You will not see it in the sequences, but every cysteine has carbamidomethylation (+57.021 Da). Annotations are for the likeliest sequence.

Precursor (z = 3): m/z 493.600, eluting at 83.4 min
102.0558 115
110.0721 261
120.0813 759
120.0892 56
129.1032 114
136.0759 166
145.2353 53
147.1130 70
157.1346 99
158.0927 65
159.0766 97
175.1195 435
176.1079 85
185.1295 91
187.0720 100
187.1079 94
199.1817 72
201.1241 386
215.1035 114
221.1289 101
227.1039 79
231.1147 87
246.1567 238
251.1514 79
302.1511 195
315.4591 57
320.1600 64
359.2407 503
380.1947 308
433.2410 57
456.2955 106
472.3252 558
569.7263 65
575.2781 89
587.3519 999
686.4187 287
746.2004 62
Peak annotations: 175.1195: y1, 246.1567: y2, 359.2407: y3, 472.3252: y4, 587.3519: y5, 686.4187: y6, 320.1600: b3, 433.2410: b4, 158.0927: y1-NH3, 231.1147: b2-H2O, 302.1511: b3-H2O, 221.1289: a2, 157.1346: internal AL-CO, 159.0766: internal GE-CO, 185.1295: internal AL, 187.0720: internal GE, 187.1079: internal VD-CO, 201.1241: internal LS, 215.1035: internal VD, 102.0558: immonium E, 120.0813: immonium F
Proposed peptides:
#1 FTALSSGEVDLLAR: very high, 99%
Share of listed intensity explained: 76% | Backbone bonds with an ion: 8 of 13 | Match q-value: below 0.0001 | From protein: L-aspartate-binding protein / L-glutamate-binding protein / L-glutamine-binding protein / L-asparagine-binding protein (Pden_0793, A1B061) | Residues: 90-103 | Species: Paracoccus denitrificans | Order taken from the database: F1-A3, S5-E8

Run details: Origin (species): Paracoccus denitrificans PD1222. The study asks how marine Proteobacteria assimilate glyoxylate derived from glycolate, and proposes the β-hydroxyaspartate cycle. The proteome of Paracoccus denitrificans grown on glycolate was compared with growth on succinate, with four replicate cultures per carbon source. Sample details: strain: PD1222; material: cells; time: mid-exponential phase; extract: SDS lysate, tryptic peptides (SP3). enzyme=trypsin. Spectra from Q Exactive.